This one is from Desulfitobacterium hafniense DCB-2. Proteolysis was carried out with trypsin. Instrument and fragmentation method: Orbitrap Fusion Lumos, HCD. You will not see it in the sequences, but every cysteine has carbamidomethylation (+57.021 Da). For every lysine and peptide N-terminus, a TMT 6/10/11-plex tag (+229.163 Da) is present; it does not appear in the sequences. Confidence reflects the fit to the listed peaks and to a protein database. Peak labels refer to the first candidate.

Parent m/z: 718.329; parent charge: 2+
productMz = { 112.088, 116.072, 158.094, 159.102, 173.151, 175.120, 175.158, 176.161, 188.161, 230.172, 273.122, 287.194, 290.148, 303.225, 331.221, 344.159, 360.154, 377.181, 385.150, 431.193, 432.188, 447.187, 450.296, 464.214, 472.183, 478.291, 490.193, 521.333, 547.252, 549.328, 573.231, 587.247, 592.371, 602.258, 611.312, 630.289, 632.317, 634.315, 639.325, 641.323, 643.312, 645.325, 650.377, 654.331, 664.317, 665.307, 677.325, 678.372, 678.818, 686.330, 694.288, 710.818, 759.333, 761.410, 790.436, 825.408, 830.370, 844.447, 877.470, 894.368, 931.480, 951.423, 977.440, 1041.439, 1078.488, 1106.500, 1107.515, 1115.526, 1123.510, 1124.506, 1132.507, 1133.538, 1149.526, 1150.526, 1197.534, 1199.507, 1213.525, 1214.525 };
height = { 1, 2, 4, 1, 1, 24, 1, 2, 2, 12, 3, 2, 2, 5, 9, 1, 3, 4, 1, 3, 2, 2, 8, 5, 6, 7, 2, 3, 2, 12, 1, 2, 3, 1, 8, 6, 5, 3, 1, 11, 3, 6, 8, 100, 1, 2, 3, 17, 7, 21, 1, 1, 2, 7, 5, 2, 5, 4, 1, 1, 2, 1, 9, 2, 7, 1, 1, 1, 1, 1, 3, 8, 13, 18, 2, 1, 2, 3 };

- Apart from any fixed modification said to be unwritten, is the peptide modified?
  Yep: oxidation on M5 and oxidation on M6.

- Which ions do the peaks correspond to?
  112.088 -> imm R-NH3 | 158.094 -> y1-NH3 | 175.120 -> y1 | 230.172 -> whole tag | 273.122 -> y2-NH3 | 290.148 -> y2 | 303.225 -> a1 | 331.221 -> b1 | 360.154 -> y3-NH3 | 377.181 -> y3 | 447.187 -> y4-NH3 | 450.296 -> a2 | 464.214 -> y4 | 478.291 -> b2 | 521.333 -> a3 | 547.252 -> y5-CH4SO | 549.328 -> b3 | 650.377 -> a4 | 678.372 -> b4 | 686.330 -> precursor-CH4SO++ | 694.288 -> y6-CH4SO | 761.410 -> b5-CH4SO | 825.408 -> b5 | 894.368 -> y8-CH4SO | 1041.439 -> y9-CH4SO | 1197.534 -> b9-CH4SO

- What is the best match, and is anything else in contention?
  TFAEM(ox)M(ox)SSDR (prob. 99%)

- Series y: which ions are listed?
  y1, y2, y3 and y4.

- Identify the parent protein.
  GCN5-related N-acetyltransferase (Dhaf_3246, B8G1L2), residues 38 to 47.

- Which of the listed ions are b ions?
  b1, b2, b3, b4 and b5.